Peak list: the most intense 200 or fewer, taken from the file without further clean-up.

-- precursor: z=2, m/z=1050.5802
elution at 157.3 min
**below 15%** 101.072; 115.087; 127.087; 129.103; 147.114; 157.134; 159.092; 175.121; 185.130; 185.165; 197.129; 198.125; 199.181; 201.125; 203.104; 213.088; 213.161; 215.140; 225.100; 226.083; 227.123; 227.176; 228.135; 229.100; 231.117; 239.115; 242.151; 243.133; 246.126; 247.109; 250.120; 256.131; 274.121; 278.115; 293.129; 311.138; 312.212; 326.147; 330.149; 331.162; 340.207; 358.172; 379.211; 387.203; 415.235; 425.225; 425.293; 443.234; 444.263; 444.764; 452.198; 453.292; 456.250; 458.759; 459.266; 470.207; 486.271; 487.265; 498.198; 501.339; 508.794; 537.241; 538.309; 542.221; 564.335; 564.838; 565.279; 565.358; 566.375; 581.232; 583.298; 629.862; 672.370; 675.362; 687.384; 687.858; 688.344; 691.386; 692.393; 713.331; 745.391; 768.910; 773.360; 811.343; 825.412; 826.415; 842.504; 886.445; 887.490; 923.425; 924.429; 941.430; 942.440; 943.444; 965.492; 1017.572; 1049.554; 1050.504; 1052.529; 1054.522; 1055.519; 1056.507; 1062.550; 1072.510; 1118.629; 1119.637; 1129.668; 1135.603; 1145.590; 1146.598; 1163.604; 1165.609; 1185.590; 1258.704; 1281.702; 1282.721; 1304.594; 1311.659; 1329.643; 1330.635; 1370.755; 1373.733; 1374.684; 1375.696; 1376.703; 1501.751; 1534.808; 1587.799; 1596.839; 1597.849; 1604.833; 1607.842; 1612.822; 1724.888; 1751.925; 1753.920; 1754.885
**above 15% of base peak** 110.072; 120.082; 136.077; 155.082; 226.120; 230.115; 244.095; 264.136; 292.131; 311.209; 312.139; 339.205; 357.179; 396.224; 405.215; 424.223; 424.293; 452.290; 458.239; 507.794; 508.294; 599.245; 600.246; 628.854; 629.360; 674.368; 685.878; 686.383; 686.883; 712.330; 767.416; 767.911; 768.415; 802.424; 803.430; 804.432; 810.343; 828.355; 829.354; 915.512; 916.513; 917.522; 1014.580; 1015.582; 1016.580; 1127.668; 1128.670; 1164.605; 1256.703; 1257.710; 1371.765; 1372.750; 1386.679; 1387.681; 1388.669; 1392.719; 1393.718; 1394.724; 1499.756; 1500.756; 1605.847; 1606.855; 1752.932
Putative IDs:
- QYLVSDLYYLNNLQLIK (80%)
- none of these (20%)
Precursor neutral mass: 2099.146 Da
Assigned peaks: 101.072 -> a1, 129.103 -> y1-H2O, 136.077 -> imm(Y), 147.114 -> y1, 264.136 -> a2, 274.121 -> b2-H2O, 292.131 -> b2, 387.203 -> b3-H2O, 405.215 -> b3, 486.271 -> b4-H2O, 501.339 -> y4, 842.504 -> y7, 1281.702 -> y10, 1596.839 -> y13, 1597.849 -> y13 isotope

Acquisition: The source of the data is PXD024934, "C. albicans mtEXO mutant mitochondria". Sample from Candida albicans. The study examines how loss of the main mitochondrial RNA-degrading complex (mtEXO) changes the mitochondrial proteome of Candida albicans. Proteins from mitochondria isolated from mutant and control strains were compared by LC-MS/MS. Sample details: material: isolated mitochondria; extract: FASP trypsin digest. Digest: trypsin. Fragmentation by HCD; spectra measured on LTQ Orbitrap Elite.